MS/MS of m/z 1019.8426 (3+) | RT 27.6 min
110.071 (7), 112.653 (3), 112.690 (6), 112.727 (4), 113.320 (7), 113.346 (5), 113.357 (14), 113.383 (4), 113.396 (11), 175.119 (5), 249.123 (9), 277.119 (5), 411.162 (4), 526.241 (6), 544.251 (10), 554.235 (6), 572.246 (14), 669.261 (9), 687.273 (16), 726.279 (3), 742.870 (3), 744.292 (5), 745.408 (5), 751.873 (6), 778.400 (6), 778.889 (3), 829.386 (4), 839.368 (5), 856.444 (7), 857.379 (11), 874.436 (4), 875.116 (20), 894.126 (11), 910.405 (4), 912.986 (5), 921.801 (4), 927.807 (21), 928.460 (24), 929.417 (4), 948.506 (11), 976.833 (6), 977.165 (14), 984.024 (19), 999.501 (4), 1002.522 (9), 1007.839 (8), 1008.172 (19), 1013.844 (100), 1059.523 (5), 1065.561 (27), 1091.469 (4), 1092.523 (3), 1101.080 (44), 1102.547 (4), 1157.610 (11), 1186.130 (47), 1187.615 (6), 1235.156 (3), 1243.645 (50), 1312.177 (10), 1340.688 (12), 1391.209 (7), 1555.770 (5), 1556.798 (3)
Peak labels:
1013.84  prec-H2O³⁺
1243.65  y23²⁺
1186.13  y22²⁺
1101.08  y20²⁺
1065.56  y19²⁺
928.46  y8-NH3
927.81  y26³⁺
984.02  y18²⁺
687.27  b6
977.17  y27³⁺ iso1
572.25  b5
1340.69  y25²⁺
857.38  b8
948.51  y17²⁺
1157.61  y21²⁺
894.13  y25³⁺
1312.18  y24²⁺
544.25  a5
249.12  a2
669.26  b6-H2O
1391.21  y26²⁺
110.07  Imm-H
856.44  y15²⁺
751.87  b14²⁺
976.83  y27³⁺
778.40  y14²⁺
554.24  b5-H2O
1555.77  y14
745.41  y6
912.99  y16²⁺
277.12  b2
175.12  y1
839.37  b8-H2O
744.29  b7
1059.52  y9
829.39  a8
910.41  b9-H2O
411.16  int(TGHD)
1091.47  b10
874.44  y7
742.87  b14-H2O²⁺
726.28  b7-H2O
Peptide: EFTGHDGLAYAALRPSAQLNAEQNQVTR 99%
Mods: none; Chemical formula: C131H205N41O44; Calculated monoisotopic mass: 3056.5064 Da; Explained intensity: 79%; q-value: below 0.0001; Order not fixed by the main ion series: P15-L19, N20-A21, Q23-T27

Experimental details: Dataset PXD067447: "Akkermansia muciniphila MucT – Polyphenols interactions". In terms of species, the sample is from Akkermansia muciniphila ATCC BAA-835. Sample conditions: strain: MucT (ATCC BAA-835); material: cells; medium: basal medium; treatment: vehicle control; time: 21 h. Enzymatic digestion was performed using trypsin. Measured on Orbitrap Exploris 480 (HCD).